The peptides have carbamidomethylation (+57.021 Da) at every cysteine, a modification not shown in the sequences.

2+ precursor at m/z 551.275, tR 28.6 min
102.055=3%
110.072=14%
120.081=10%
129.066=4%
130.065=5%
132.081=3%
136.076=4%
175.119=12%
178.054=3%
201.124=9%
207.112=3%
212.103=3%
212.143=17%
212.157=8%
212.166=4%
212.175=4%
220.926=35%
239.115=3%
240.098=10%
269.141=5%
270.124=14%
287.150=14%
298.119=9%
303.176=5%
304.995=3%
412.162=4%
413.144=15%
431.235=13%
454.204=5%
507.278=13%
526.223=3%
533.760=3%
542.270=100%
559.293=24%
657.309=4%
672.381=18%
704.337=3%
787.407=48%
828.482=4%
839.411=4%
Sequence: QWDLQQQR (confidence 0.99)
Modifications: none; Formula: C47H72N16O15; Matched intensity: 57%; Cleavages seen: 6 of 7; Protein match: Leucine-rich repeat-containing protein 49 (LRRC49, Q8IUZ0); Residues: 348-355; Taxon: Homo sapiens; Precursor neutral mass: 1100.535 Da
Fragment ions: y1 at 175.119, a2 at 287.150, b2-NH3 at 298.119, y2 at 303.176, b3-H2O at 412.162, b3-NH3 at 413.144, y3 at 431.235, b4-NH3 at 526.223, p-H2O²⁺ at 542.270, y4 at 559.293, y5 at 672.381, y6 at 787.407

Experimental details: The sample derives from Homo sapiens. Recorded for this sample: strain: U2OS; material: cells; method: Q Exactive HF; fraction: F2. Protein digestion was performed with trypsin. Fragmentation by HCD.